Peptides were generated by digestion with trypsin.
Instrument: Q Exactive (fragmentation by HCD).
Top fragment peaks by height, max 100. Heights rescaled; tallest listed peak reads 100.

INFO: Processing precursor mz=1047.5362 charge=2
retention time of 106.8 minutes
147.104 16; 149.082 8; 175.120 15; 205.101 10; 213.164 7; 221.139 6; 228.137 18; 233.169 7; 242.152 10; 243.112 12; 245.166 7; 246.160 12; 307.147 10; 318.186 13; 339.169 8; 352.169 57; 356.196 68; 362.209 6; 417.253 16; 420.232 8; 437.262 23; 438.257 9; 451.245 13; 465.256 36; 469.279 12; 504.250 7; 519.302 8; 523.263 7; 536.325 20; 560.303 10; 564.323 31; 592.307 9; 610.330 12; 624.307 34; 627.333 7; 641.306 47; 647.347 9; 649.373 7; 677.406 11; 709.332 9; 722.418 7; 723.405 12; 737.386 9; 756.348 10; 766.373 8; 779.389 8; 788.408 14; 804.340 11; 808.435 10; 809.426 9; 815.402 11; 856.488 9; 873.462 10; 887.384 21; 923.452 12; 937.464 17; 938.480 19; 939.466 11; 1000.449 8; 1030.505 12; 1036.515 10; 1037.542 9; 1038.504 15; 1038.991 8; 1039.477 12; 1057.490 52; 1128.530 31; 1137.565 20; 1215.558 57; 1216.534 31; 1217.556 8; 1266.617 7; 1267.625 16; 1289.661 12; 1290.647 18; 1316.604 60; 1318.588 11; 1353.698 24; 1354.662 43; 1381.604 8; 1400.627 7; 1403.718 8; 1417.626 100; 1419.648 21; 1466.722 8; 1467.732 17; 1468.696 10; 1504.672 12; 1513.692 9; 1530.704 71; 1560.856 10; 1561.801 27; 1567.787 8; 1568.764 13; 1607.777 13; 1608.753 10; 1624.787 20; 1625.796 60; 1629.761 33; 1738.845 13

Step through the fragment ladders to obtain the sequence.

A precursor at m/z 1047.5362 with charge 2+ means a neutral mass of 2093.058 Da.

From the C-terminus, the y series, with water plus one proton (19.018) as its origin:
y1 175.120: +156.102 = R
y2 246.160: +71.040 = A
y4 504.250: +258.090 = possibly E + E
y5 641.306: +137.056 = H
y6 756.348: +115.042 = D
y7 887.384: +131.036 = M
y8 1000.449: +113.065 = L/I
y9 1057.490: +57.041 = G
y10 1128.530: +71.040 = A
y11 1215.558: +87.028 = S
y12 1316.604: +101.046 = T
Subtract the last y ion from the whole peptide (MH+): 777.46 = a gap (residues unknown)

b fragments, read from the N-terminus, starting with one proton (1.007):
b2 205.101: +204.094 = perhaps F + G (order unknown)
b3 352.169: +147.068 = F
b4 465.256: +113.087 = L/I
b5 564.323: +99.067 = V
b6 677.406: +113.083 = L/I

Given the precursor mass, the b ion at 677.406 and the y ion at 1316.604 break bonds that are 101.06 apart: T

Partial sequence: [204.094]FLVLTTSAGLMDH[258.090]AR. L is written for L/I.

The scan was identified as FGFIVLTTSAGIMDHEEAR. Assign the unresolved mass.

204.094: FG, 204.090 by calculation
258.090: EE, 258.085 by calculation
The whole peptide comes to 2093.025 Da, against 2093.058 measured.

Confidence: 0.99
Fragment ions: y13 at 1417.63; y14 at 1530.70; y12 at 1316.60; y11 at 1215.56; b3 at 352.17; y9 at 1057.49; y5 at 641.31; b4 at 465.26; y15 at 1629.76; y10 at 1128.53; b5 at 564.32; a4 at 437.26; y7 at 887.38; a5 at 536.33; int(GFIV) at 417.25; y1 at 175.12; precursor-H2O^2 at 1038.50; int(GFI) at 318.19; y9-H2O at 1039.48; y2 at 246.16; b6 at 677.41; y15^2 at 815.40; int(AGI) at 242.15; b2 at 205.10; y6 at 756.35; y14-NH3 at 1513.69; y13^2 at 709.33; y8 at 1000.45; precursor-NH3^2 at 1038.99; y13-NH3 at 1400.63; y4 at 504.25; int(IV) at 213.16